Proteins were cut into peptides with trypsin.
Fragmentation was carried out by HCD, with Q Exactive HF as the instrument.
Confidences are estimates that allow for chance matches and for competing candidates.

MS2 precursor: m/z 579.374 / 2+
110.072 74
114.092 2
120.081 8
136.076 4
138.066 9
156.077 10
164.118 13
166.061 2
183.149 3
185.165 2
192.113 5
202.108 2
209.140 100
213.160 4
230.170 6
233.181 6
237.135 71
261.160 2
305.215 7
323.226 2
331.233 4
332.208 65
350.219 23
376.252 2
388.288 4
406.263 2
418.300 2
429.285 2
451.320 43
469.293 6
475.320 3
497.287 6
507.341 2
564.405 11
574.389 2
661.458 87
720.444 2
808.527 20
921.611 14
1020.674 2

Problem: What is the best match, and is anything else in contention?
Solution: {"HVLFPLK(+304.21)": 0.99}

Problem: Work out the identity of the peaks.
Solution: 110.072 is imm(H), 120.081 is imm(F), 185.165 is internal-VL-28, 209.140 is a2, 213.160 is internal-VL, 237.135 is b2, 261.160 is internal-LF, 305.215 is tag ion, 332.208 is b3-18, 350.219 is b3, 451.320 is y1, 469.293 is a4, 497.287 is b4, 564.405 is y2, 661.458 is y3, 808.527 is y4, 921.611 is y5, 1020.674 is y6

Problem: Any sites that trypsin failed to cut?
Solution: No missed sites.